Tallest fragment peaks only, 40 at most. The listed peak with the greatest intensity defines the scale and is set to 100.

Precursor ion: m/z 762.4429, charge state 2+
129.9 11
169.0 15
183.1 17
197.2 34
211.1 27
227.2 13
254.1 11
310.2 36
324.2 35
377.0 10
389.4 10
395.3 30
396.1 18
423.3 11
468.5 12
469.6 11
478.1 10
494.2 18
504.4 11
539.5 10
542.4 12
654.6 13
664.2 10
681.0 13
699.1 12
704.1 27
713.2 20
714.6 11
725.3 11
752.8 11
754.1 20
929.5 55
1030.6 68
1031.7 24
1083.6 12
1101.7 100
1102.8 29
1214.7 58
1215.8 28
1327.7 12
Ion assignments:
1101.7  y11
1030.6  y10
1214.7  y12
929.5  y9
310.2  b3
197.2  b2
395.3  a4
1102.8  y11 13C
1215.8  y12 13C
704.1  y14-H2O^2
1031.7  y10 13C
713.2  y14^2
494.2  b5
169.0  a2
1327.7  y13
1083.6  y11-H2O
542.4  y11-H2O^2
423.3  b4
504.4  y4
Top candidate: VPIIATGGPTIESIR
Match probability: 0.99
Modifications: none; Calculated monoisotopic mass: 1522.8719 Da; Explained intensity: 67%; Bond coverage: 7 of 14; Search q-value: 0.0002; Taxon: Ruminiclostridium cellulolyticum

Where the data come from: Experimental condition: organism: Ruminiclostridium cellulolyticum + Desulfovibrio vulgaris + Methanospirillum hungatei + Methanosaeta concilii; strain: H10 + Hildenborough + JF-1 + GP6; material: cells (quad-culture cell pellet); medium: modified VM medium with 10 g/L cellulose. The digestion used trypsin. The mass spectrometer used was LTQ Orbitrap Elite, with HCD as the fragmentation method. The fragment scans are low resolution (about ±0.5 m/z).